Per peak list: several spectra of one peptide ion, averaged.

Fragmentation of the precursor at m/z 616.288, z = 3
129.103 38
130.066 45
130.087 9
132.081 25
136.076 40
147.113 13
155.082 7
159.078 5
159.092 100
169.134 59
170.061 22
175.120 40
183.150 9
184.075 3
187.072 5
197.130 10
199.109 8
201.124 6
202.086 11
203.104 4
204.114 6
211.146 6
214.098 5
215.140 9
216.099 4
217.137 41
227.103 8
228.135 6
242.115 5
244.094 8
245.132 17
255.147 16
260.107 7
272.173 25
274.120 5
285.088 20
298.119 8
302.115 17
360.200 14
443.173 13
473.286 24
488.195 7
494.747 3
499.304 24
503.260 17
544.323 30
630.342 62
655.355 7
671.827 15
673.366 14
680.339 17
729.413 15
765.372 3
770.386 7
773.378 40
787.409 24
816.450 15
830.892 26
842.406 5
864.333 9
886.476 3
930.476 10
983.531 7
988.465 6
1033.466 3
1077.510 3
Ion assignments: immonium W 159.092; y1 175.120; a2 274.120; b2 302.115; y3 360.200; y4 473.286; b3 488.195; y5 544.323; y6-H2O 655.355; y12-NH3²⁺ 671.827; y6 673.366; y12²⁺ 680.339; y7-NH3 770.386; y13²⁺ 773.378; y7 787.409; y14²⁺ 830.892; b6 864.333; y8 886.476; y9 983.531
Suggested sequence: WDWQPEPVNEALNAR + a sodium ion in place of a proton (+21.982 Da) (site open)
Confidence: confident, 99%
Could also be: -
Protein match: Polyribonucleotide nucleotidyltransferase (pnp, P05055); Position in protein: 231-245; Taxon: Escherichia coli

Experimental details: Taxonomy: Escherichia coli. Spectra were acquired by HCD fragmentation.